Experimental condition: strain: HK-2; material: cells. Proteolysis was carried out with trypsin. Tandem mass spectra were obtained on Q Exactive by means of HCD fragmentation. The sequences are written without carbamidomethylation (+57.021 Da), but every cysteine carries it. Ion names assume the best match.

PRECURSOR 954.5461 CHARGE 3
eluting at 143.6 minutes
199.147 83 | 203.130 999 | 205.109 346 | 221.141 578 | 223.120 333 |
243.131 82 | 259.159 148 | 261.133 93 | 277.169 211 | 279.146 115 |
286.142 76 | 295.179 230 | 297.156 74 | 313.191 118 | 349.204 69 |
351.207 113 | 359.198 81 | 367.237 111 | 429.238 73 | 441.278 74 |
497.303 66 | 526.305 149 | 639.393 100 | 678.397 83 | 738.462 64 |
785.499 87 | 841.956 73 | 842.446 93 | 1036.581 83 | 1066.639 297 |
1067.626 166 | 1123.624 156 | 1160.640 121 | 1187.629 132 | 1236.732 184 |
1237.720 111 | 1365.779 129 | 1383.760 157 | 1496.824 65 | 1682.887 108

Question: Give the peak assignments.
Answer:
y9+ 1066.639
y11+ 1236.732
b12+ 1383.760
b10+ 1123.624
y4+ 526.305
y12+ 1365.779
y20++ 1160.640
b15+ 1682.887
y5+ 639.393
b9+ 1036.581
b2+ 199.147
b15++ 841.956
b4+ 429.238
b13+ 1496.824
y6+ 738.462

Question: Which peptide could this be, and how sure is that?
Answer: VVETLPHFISPYLEGILSQVIHLEK
Conf.: high, 99%

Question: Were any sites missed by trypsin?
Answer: Count: 0.